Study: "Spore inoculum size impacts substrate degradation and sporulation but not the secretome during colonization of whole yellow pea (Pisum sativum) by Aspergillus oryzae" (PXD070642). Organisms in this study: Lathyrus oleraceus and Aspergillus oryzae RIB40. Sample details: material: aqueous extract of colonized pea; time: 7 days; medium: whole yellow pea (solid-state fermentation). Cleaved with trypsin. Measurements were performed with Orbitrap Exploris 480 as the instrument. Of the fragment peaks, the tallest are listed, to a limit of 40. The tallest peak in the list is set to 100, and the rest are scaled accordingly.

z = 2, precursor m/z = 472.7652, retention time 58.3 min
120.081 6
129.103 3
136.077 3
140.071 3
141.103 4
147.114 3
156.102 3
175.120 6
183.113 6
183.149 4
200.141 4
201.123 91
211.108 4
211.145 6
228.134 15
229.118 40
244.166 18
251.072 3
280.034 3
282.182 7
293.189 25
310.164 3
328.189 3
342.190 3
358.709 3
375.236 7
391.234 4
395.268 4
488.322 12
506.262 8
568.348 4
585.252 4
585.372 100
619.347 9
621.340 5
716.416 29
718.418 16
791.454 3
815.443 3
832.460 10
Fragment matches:
  175.120 y(1)
  375.236 y(3)
  488.322 y(4)
  585.372 y(5)
  293.189 y(5)^2
  716.416 y(6)
  358.709 y(6)^2
  229.118 b(2)
  568.348 y(5)-NH3
  211.108 b(2)-H2O
  201.123 a(2)
  183.149 internal-PL-CO
  211.145 internal-PL
Match: DIMPLISR - 99%
PTMs: none; Elemental formula: C41H73N11O12S; Monoisotopic mass: 943.5161 Da; Intensity explained: 68%; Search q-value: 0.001; From protein: DNA, SC102 (AO090102000079, Q2UB76); Position in protein: 413-420
Probable co-eluting peptide: LNVIDFPK, charge 2, m/z 473.27; its peaks: y(1) 147.114, b(2) 228.134, y(2) 244.166, y(3) 391.234, y(4) 506.262, y(5) 619.347, y(6) 718.418, y(7) 832.460